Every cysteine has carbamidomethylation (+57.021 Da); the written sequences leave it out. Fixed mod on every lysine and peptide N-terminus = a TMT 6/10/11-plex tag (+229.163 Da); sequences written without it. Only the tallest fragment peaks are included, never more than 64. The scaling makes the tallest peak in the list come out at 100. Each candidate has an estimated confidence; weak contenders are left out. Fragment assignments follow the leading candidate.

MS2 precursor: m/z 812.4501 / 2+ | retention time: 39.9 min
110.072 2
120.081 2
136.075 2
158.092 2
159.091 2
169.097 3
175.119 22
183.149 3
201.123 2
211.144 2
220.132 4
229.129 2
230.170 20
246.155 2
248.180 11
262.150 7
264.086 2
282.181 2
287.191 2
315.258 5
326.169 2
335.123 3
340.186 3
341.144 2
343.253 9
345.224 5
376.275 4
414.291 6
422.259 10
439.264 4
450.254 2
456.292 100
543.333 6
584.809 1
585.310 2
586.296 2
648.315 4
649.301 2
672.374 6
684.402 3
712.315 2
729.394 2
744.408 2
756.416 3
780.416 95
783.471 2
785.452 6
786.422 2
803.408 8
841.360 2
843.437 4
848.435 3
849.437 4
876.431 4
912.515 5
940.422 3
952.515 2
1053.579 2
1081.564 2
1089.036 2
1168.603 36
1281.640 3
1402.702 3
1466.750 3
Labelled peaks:
456.292  y4
1168.603  b10
175.119  y1
230.170  tag ion
343.253  b1
414.291  b2
543.333  b3
672.374  b4
315.258  a1
439.264  y4-NH3
843.437  b7
684.402  y6
1281.640  y13
183.149  internal PL-CO
158.092  y1-NH3
246.155  y2
786.422  b6
952.515  y10
211.144  internal PL
1081.564  y11
729.394  b5
229.129  y2-NH3
1053.579  b9
282.181  internal PLA
326.169  internal PLD
Ranked matches: {"LAEEGGGPLDPLAR": "99%"}
Mods: only the fixed ones | Chemical formula: C68[13C]4H119N18[15N]O23 | Monoisotopic mass: 1622.8831 Da | Precursor error: +1.6 ppm | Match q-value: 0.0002 | Stretches of unproven order: P11-L12
Probable second peptide in the scan: GYM[Oxidation]DEVPLEAVR, 2+, precursor 812.42. Ions: y3 345.224, b2 450.254, b4 712.315, y7 783.471, b5 841.360, y8 912.515, b6 940.422

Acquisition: organism=Oceanidesulfovibrio marinus. Sample conditions: run type: fraction series; strain: CS1; material: cells. The enzyme used for digestion was trypsin. Spectra were acquired by HCD fragmentation; the instrument was Q Exactive Plus.